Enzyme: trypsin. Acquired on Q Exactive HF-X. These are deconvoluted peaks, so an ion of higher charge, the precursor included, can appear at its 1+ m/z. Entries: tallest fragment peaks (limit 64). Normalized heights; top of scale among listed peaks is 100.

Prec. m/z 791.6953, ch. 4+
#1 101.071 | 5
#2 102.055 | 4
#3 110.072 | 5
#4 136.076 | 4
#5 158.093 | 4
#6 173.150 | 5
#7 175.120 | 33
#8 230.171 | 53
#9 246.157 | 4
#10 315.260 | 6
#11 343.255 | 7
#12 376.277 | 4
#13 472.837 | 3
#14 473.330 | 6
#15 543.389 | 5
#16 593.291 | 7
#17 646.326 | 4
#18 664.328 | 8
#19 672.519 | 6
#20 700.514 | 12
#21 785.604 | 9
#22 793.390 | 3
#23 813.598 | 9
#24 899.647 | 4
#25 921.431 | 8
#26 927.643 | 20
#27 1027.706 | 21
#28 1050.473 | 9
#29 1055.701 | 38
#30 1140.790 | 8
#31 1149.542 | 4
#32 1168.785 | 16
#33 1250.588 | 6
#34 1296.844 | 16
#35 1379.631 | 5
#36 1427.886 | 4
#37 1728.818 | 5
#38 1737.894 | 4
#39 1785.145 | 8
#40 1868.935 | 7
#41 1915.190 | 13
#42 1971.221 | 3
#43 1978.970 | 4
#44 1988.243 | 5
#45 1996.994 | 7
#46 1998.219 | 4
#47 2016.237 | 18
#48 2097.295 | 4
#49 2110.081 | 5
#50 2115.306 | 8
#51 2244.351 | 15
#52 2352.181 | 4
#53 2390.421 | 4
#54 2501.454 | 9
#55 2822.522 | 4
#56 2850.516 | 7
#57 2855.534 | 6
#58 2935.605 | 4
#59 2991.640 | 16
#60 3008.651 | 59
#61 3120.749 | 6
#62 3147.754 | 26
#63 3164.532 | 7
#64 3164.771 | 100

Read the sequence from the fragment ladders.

Precursor m/z 791.6953, charge 4+, neutral mass 3162.752 Da.

y fragments, read from the C-terminus, starting with one water and one proton (19.018):
y1 175.120: +156.102 = R
y 593.291: +418.171 = unidentified residues
y 664.328: +71.037 = A
y 921.431: +257.103 = a gap (could be A + W, or C(+57.02) + P, or E + Q, in either order)
y 1050.473: +129.042 = E
y 1149.542: +99.069 = V
y 1250.588: +101.046 = T
y 1379.631: +129.043 = E
Last y ion to whole peptide (MH+): 1784.13 = unidentified residues

The b series is read from the N-terminus and starts from a proton (1.007):
b1 343.255: +342.248 = L/I with the terminal +229.16
b2 700.514: +357.259 = K(+229.16)
b3 813.598: +113.084 = L/I
b4 927.643: +114.045 = N
b5 1055.701: +128.058 = Q
b6 1168.785: +113.084 = L/I
b7 1296.844: +128.059 = Q
b8 1427.886: +131.042 = M
b9 1785.145: +357.259 = K(+229.16)

These singly charged ions give only part of the sequence: [TMT6plex]-LK[TMT6plex]LNQLQMK[TMT6plex]ETVE[gap 257.103]A[gap 418.171]R. Read L as L or I.

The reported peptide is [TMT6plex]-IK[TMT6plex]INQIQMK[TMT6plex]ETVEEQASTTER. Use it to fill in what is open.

The gap of 257.103 is EQ, calculated 257.101.
The gap of 418.171 is STTE, calculated 418.170.
Its calculated mass is 3162.753 Da, and the precursor gives 3162.752.

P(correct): 0.99
Annotation:
230.171,cleaved tag
1055.701,b5
175.120,y1
1027.706,a5
927.643,b4
1296.844,b7
1168.785,b6
700.514,b2
813.598,b3
1050.473,y9
785.604,a3
1785.145,b9
664.328,y6
921.431,y8
1140.790,a6
593.291,y5
343.255,b1
672.519,a2
315.260,a1
1250.588,y11
101.071,imm(Q)
1379.631,y12
158.093,y1-NH3
899.647,a4
1427.886,b8
1149.542,y10
1998.219,b11-NH3
1978.970,y15-NH3
2097.295,b12-NH3
102.055,imm(E)